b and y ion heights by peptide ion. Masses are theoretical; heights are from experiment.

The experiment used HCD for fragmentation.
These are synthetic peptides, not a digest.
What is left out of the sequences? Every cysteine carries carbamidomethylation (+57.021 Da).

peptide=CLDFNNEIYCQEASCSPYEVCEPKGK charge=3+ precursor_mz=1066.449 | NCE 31
moz=1611.714; intensity=24; ion=y14,
moz=1540.677; intensity=33; ion=y13,
moz=1462.612; intensity=11; ion=y24^2,
moz=1331.565; intensity=11; ion=y22^2,
moz=1329.524; intensity=7; ion=b10,
moz=1293.614; intensity=38; ion=y11,
moz=1206.582; intensity=74; ion=y10,
moz=1169.493; intensity=9; ion=b9,
moz=1153.000; intensity=9; ion=y19^2,
moz=1109.530; intensity=13; ion=y9,
moz=1096.458; intensity=15; ion=y18^2,
moz=1014.927; intensity=12; ion=y17^2,
moz=1006.430; intensity=20; ion=b8,
moz=946.466; intensity=30; ion=y8,
moz=893.346; intensity=17; ion=b7,
moz=817.424; intensity=47; ion=y7,
moz=764.303; intensity=7; ion=b6,
moz=718.355; intensity=60; ion=y6,
moz=650.260; intensity=6; ion=b5,
moz=647.311; intensity=7; ion=y11^2,
moz=603.795; intensity=31; ion=y10^2,
moz=558.325; intensity=20; ion=y5,
moz=536.217; intensity=9; ion=b4,
moz=429.282; intensity=100; ion=y4,
moz=389.149; intensity=99; ion=b3,
moz=332.229; intensity=7; ion=y3,
moz=274.122; intensity=46; ion=b2,
moz=204.134; intensity=24; ion=y2

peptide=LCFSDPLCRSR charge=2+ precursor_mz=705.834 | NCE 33
moz=1236.550; intensity=1; ion=b10,
moz=1149.518; intensity=1; ion=b9,
moz=1137.547; intensity=1; ion=y9,
moz=990.479; intensity=1; ion=y8,
moz=788.420; intensity=9; ion=y6,
moz=649.292; intensity=3; ion=y10^2,
moz=623.249; intensity=3; ion=b5,
moz=569.277; intensity=2; ion=y9^2,
moz=508.222; intensity=1; ion=b4,
moz=495.743; intensity=1; ion=y8^2,
moz=452.227; intensity=1; ion=y7^2,
moz=421.190; intensity=1; ion=b3,
moz=418.252; intensity=1; ion=y3,
moz=394.713; intensity=100; ion=y6^2,
moz=274.122; intensity=11; ion=b2,
moz=262.151; intensity=2; ion=y2,
moz=175.119; intensity=4; ion=y1

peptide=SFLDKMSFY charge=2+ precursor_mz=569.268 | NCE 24
moz=1050.496; intensity=1; ion=y8,
moz=903.428; intensity=84; ion=y7,
moz=809.386; intensity=10; ion=b7,
moz=790.344; intensity=33; ion=y6,
moz=722.354; intensity=10; ion=b6,
moz=675.317; intensity=5; ion=y5,
moz=591.314; intensity=2; ion=b5,
moz=547.222; intensity=2; ion=y4,
moz=525.752; intensity=5; ion=y8^2,
moz=463.219; intensity=3; ion=b4,
moz=452.218; intensity=7; ion=y7^2,
moz=416.182; intensity=2; ion=y3,
moz=348.192; intensity=9; ion=b3,
moz=329.150; intensity=9; ion=y2,
moz=235.108; intensity=46; ion=b2,
moz=182.081; intensity=100; ion=y1

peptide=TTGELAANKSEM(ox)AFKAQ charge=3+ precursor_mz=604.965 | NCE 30
moz=1311.636; intensity=2; ion=y12,
moz=1240.599; intensity=3; ion=y11,
moz=1169.562; intensity=3; ion=y10,
moz=1102.537; intensity=1; ion=b11,
moz=1055.519; intensity=3; ion=y9,
moz=973.495; intensity=1; ion=b10,
moz=927.424; intensity=15; ion=y8,
moz=856.420; intensity=6; ion=y16^2,
moz=840.392; intensity=5; ion=y7,
moz=805.896; intensity=84; ion=y15^2,
moz=798.390; intensity=2; ion=b15^2,
moz=777.385; intensity=14; ion=y14^2,
moz=712.864; intensity=63; ion=y13^2,
moz=711.349; intensity=10; ion=y6,
moz=656.322; intensity=100; ion=y12^2,
moz=620.803; intensity=59; ion=y11^2,
moz=585.285; intensity=22; ion=y10^2,
moz=573.288; intensity=3; ion=b6,
moz=564.314; intensity=11; ion=y5,
moz=528.263; intensity=13; ion=y9^2,
moz=502.251; intensity=6; ion=b5,
moz=493.277; intensity=12; ion=y4,
moz=464.216; intensity=1; ion=y8^2,
moz=420.700; intensity=1; ion=y7^2,
moz=389.167; intensity=28; ion=b4,
moz=356.178; intensity=3; ion=y6^2,
moz=346.208; intensity=27; ion=y3,
moz=260.124; intensity=9; ion=b3,
moz=218.114; intensity=19; ion=y2,
moz=203.103; intensity=71; ion=b2,
moz=147.076; intensity=17; ion=y1

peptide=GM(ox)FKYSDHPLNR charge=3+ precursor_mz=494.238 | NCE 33
moz=1001.480; intensity=9; ion=y8,
moz=982.409; intensity=2; ion=b8,
moz=845.350; intensity=11; ion=b7,
moz=838.417; intensity=7; ion=y7,
moz=751.385; intensity=3; ion=y6,
moz=730.323; intensity=1; ion=b6,
moz=643.291; intensity=2; ion=b5,
moz=638.825; intensity=13; ion=y10^2,
moz=636.358; intensity=14; ion=y5,
moz=565.291; intensity=16; ion=y9^2,
moz=501.244; intensity=22; ion=y8^2,
moz=499.299; intensity=100; ion=y4,
moz=491.708; intensity=3; ion=b8^2,
moz=480.228; intensity=1; ion=b4,
moz=419.712; intensity=5; ion=y7^2,
moz=402.246; intensity=16; ion=y3,
moz=376.196; intensity=2; ion=y6^2,
moz=352.133; intensity=2; ion=b3,
moz=318.682; intensity=10; ion=y5^2,
moz=289.162; intensity=7; ion=y2,
moz=250.153; intensity=40; ion=y4^2,
moz=205.064; intensity=14; ion=b2,
moz=175.119; intensity=8; ion=y1

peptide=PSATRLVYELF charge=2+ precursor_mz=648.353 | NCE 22
moz=1198.647; intensity=2; ion=y10,
moz=1130.620; intensity=9; ion=b10,
moz=1111.615; intensity=2; ion=y9,
moz=1040.578; intensity=1; ion=y8,
moz=1017.536; intensity=26; ion=b9,
moz=939.530; intensity=1; ion=y7,
moz=888.494; intensity=8; ion=b8,
moz=783.429; intensity=1; ion=y6,
moz=725.430; intensity=17; ion=b7,
moz=670.345; intensity=1; ion=y5,
moz=626.362; intensity=3; ion=b6,
moz=571.276; intensity=9; ion=y4,
moz=565.814; intensity=100; ion=b10^2,
moz=513.278; intensity=2; ion=b5,
moz=509.272; intensity=66; ion=b9^2,
moz=444.751; intensity=4; ion=b8^2,
moz=408.213; intensity=5; ion=y3,
moz=363.219; intensity=1; ion=b7^2,
moz=357.177; intensity=1; ion=b4,
moz=279.170; intensity=22; ion=y2,
moz=256.129; intensity=1; ion=b3,
moz=185.092; intensity=3; ion=b2,
moz=166.086; intensity=14; ion=y1

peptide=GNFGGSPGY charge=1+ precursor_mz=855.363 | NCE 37
moz=520.215; intensity=3; ion=b6,
moz=433.183; intensity=2; ion=b5,
moz=423.187; intensity=6; ion=y4,
moz=376.162; intensity=2; ion=b4,
moz=336.155; intensity=100; ion=y3,
moz=319.140; intensity=5; ion=b3,
moz=239.103; intensity=19; ion=y2,
moz=182.081; intensity=9; ion=y1,
moz=172.072; intensity=19; ion=b2

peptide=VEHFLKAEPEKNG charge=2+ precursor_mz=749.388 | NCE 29
moz=954.504; intensity=76; ion=b8,
moz=744.352; intensity=48; ion=y7,
moz=711.872; intensity=61; ion=b12^2,
moz=654.851; intensity=78; ion=b11^2,
moz=635.333; intensity=100; ion=y11^2,
moz=626.330; intensity=59; ion=b5,
moz=544.273; intensity=85; ion=y5,
moz=513.246; intensity=58; ion=b4,
moz=366.177; intensity=100; ion=b3,
moz=318.177; intensity=43; ion=y3

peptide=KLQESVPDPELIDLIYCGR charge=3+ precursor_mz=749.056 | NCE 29
moz=1251.640; intensity=3; ion=y10,
moz=1236.647; intensity=18; ion=b11,
moz=1123.563; intensity=52; ion=b10,
moz=1122.598; intensity=10; ion=y9,
moz=1059.033; intensity=4; ion=y18^2,
moz=1009.514; intensity=41; ion=y8,
moz=994.520; intensity=3; ion=b9,
moz=897.468; intensity=73; ion=b8,
moz=896.429; intensity=100; ion=y7,
moz=789.425; intensity=3; ion=b14^2,
moz=781.403; intensity=50; ion=y6,
moz=780.890; intensity=4; ion=y13^2,
moz=732.883; intensity=10; ion=b13^2,
moz=685.388; intensity=67; ion=b6,
moz=675.369; intensity=13; ion=b12^2,
moz=674.850; intensity=12; ion=y11^2,
moz=668.318; intensity=75; ion=y5,
moz=618.827; intensity=25; ion=b11^2,
moz=586.320; intensity=6; ion=b5,
moz=562.285; intensity=23; ion=b10^2,
moz=555.234; intensity=97; ion=y4,
moz=505.260; intensity=2; ion=y8^2,
moz=499.287; intensity=5; ion=b4,
moz=497.764; intensity=11; ion=b9^2,
moz=392.171; intensity=24; ion=y3,
moz=391.205; intensity=2; ion=y6^2,
moz=370.245; intensity=4; ion=b3,
moz=232.140; intensity=9; ion=y2,
moz=175.119; intensity=14; ion=y1

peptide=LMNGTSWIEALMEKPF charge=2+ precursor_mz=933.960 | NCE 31
moz=1622.788; intensity=2; ion=y14,
moz=1604.781; intensity=1; ion=b14,
moz=1508.745; intensity=1; ion=y13,
moz=1476.686; intensity=1; ion=b13,
moz=1451.724; intensity=1; ion=y12,
moz=1350.676; intensity=5; ion=y11,
moz=1347.644; intensity=1; ion=b12,
moz=1263.644; intensity=4; ion=y10,
moz=1216.603; intensity=1; ion=b11,
moz=1103.519; intensity=2; ion=b10,
moz=1077.565; intensity=6; ion=y9,
moz=1032.482; intensity=1; ion=b9,
moz=964.481; intensity=7; ion=y8,
moz=903.439; intensity=1; ion=b8,
moz=835.438; intensity=4; ion=y7,
moz=802.894; intensity=1; ion=b14^2,
moz=790.355; intensity=1; ion=b7,
moz=764.401; intensity=4; ion=y6,
moz=651.317; intensity=9; ion=y5,
moz=604.276; intensity=1; ion=b6,
moz=520.277; intensity=7; ion=y4,
moz=517.244; intensity=2; ion=b5,
moz=416.196; intensity=3; ion=b4,
moz=391.234; intensity=27; ion=y3,
moz=359.175; intensity=5; ion=b3,
moz=263.139; intensity=100; ion=y2,
moz=245.132; intensity=22; ion=b2,
moz=166.086; intensity=1; ion=y1

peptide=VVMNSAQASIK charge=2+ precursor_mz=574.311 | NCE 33
moz=1048.546; intensity=9; ion=y10,
moz=949.477; intensity=100; ion=y9,
moz=818.437; intensity=54; ion=y8,
moz=704.394; intensity=32; ion=y7,
moz=617.362; intensity=17; ion=y6,
moz=546.325; intensity=11; ion=y5,
moz=531.260; intensity=2; ion=b5,
moz=524.776; intensity=1; ion=y10^2,
moz=475.242; intensity=5; ion=y9^2,
moz=418.266; intensity=12; ion=y4,
moz=409.722; intensity=2; ion=y8^2,
moz=347.229; intensity=8; ion=y3,
moz=330.185; intensity=3; ion=b3,
moz=260.197; intensity=3; ion=y2,
moz=199.144; intensity=62; ion=b2,
moz=147.113; intensity=10; ion=y1

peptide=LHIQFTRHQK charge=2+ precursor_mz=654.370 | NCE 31
moz=1057.590; intensity=73; ion=y8,
moz=944.506; intensity=51; ion=y7,
moz=816.448; intensity=24; ion=y6,
moz=669.379; intensity=4; ion=y5,
moz=597.828; intensity=33; ion=y9^2,
moz=581.317; intensity=6; ion=b9^2,
moz=529.299; intensity=4; ion=y8^2,
moz=412.230; intensity=4; ion=y3,
moz=364.234; intensity=20; ion=b3,
moz=251.150; intensity=100; ion=b2,
moz=147.113; intensity=3; ion=y1

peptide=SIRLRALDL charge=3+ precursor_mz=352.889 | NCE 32
moz=810.531; intensity=2; ion=b7,
moz=463.283; intensity=100; ion=b8^2,
moz=405.769; intensity=17; ion=b7^2,
moz=357.224; intensity=5; ion=b3,
moz=349.227; intensity=20; ion=b6^2,
moz=313.708; intensity=57; ion=b5^2,
moz=247.129; intensity=3; ion=y2,
moz=201.123; intensity=11; ion=b2,
moz=132.102; intensity=22; ion=y1

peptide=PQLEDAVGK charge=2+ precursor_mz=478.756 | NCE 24
moz=859.452; intensity=29; ion=y8,
moz=753.378; intensity=10; ion=b7,
moz=731.393; intensity=100; ion=y7,
moz=654.309; intensity=13; ion=b6,
moz=618.309; intensity=27; ion=y6,
moz=583.272; intensity=21; ion=b5,
moz=489.267; intensity=10; ion=y5,
moz=468.245; intensity=11; ion=b4,
moz=430.230; intensity=10; ion=y8^2,
moz=374.240; intensity=19; ion=y4,
moz=339.203; intensity=18; ion=b3,
moz=226.119; intensity=79; ion=b2,
moz=204.134; intensity=34; ion=y2,
moz=147.113; intensity=19; ion=y1